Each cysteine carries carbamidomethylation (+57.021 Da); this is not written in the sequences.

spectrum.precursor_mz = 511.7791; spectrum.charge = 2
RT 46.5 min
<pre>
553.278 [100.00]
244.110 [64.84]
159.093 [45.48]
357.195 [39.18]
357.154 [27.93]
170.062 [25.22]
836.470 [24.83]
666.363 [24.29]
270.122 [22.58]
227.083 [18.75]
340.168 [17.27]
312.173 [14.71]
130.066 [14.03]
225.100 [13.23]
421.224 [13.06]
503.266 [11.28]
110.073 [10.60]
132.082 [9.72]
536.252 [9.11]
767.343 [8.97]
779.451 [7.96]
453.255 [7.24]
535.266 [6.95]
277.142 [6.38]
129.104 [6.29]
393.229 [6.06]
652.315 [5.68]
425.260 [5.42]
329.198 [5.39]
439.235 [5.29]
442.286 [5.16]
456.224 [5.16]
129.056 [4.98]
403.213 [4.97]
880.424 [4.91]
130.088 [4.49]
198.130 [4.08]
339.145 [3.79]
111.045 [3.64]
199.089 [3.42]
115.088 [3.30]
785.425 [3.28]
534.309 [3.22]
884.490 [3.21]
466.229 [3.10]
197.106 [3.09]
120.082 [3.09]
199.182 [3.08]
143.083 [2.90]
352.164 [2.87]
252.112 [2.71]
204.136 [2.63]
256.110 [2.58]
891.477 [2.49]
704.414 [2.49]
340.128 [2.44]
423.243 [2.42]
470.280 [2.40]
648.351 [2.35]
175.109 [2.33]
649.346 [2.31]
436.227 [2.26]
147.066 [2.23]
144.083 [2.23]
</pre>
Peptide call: WGLLPVSHN [99%]
PTMs: none | Elemental formula: C48H71N13O12 | Calculated monoisotopic mass: 1021.5345 Da | Mass error: +8.9 ppm | Matched intensity: 67% | Bond coverage: 7 of 8 | From protein: Beta-adducin (ADD2, P35612) | Neutral mass: 1021.544 Da
Interpreted peaks:
- y5, 553.278
- b2, 244.110
- imm W, 159.093
- b3, 357.195
- y3, 357.154
- y8, 836.470
- y6, 666.363
- y2, 270.122
- SH internal, 225.100
- PVSH internal, 421.224
- precursor-NH3++, 503.266
- imm H, 110.073
- y5-NH3, 536.252
- y7, 779.451
- y5-H2O, 535.266
- y5++, 277.142
- a3, 329.198
- a4, 442.286
- y4, 456.224
- y3-H2O, 339.145
- SH-CO internal, 197.106
- y2-H2O, 252.112
- y3-NH3, 340.128
- b4, 470.280
- y6-H2O, 648.351

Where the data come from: The material is from Homo sapiens. The experiment used HCD for fragmentation.